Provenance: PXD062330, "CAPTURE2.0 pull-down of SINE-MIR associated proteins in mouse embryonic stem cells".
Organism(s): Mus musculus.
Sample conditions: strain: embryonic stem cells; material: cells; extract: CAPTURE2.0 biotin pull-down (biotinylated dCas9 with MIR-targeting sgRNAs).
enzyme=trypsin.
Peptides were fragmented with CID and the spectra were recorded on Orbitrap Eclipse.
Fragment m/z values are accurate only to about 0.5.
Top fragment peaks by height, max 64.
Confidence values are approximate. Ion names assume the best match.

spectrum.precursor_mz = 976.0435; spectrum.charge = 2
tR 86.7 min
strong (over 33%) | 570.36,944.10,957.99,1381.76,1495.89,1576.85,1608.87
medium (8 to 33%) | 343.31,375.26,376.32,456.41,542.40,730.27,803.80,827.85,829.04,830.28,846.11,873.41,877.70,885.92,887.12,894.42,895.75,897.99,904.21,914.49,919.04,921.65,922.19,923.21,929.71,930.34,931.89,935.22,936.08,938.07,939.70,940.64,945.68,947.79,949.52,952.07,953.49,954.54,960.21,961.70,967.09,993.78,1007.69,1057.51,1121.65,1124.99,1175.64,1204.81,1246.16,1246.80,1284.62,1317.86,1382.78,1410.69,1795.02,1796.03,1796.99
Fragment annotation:
- 375.26: y3 +SLR
- 894.42: y8
- 1007.69: y9 +L
- 1121.65: y10 +N
- 1284.62: y11 +Y
- 1381.76: y12 +P
- 1495.89: y13 +N
- 1608.87: y14 +L
- 343.31: b1 +[TMT6plex]-I
- 456.41: b2 +L
- 570.36: b3 +N
- 1204.81: b8
- 1317.86: b9 +L
- 1576.85: b12 +SGD
- 542.40: a3
- 967.09: prec-H2O++
- 1382.78: y12 13C
Top candidate: [TMT6plex]-ILNPYNLFLSGDSLR (99%)
Molecular formula: C87[13C]4H144N21[15N]O25 | Calculated monoisotopic mass: 1950.0778 Da | Intensity explained: 37% | Backbone bonds with an ion: 10 of 14 | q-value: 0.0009 | Protein match: Lysine-specific demethylase 5B (Kdm5b, Q80Y84) | Residues: 178-192 | Taxon: Mus musculus | Residues whose order the peaks leave open: S10-D12, S13-R15